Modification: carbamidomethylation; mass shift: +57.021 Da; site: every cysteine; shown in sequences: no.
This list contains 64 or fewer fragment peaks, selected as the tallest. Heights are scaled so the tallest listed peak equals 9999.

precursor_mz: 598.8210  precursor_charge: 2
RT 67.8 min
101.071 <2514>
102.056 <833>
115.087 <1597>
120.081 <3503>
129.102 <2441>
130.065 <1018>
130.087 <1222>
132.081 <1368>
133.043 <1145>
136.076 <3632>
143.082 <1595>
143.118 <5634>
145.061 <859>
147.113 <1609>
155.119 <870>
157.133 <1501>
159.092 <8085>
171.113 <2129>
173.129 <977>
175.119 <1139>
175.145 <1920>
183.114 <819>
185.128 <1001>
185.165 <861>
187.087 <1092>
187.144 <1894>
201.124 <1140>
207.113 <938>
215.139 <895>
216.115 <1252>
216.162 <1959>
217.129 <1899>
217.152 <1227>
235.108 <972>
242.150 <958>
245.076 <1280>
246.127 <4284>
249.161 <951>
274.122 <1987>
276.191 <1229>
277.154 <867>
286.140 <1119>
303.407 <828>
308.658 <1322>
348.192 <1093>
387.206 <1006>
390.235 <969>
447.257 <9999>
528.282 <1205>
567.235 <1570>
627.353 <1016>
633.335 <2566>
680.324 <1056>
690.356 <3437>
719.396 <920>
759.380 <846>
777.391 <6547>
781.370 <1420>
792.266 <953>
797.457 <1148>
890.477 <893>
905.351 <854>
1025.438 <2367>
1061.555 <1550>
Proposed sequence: AAQEGIVFSFK, fairly high
Modifications: none | Mass error: +3.1 ppm | Bonds covered: 5 of 10 | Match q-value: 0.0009 | Observed mass: 1195.627 Da
Fragment assignments: 147.11 y1, 528.28 y4, 627.35 y5, 797.46 y7, 143.08 b2, 129.10 y1-H2O, 130.09 y1-NH3, 277.15 y2-NH3, 115.09 a2, 101.07 immonium Q, 102.06 immonium E, 120.08 immonium F

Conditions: Protease: trypsin. Dissociation method: HCD.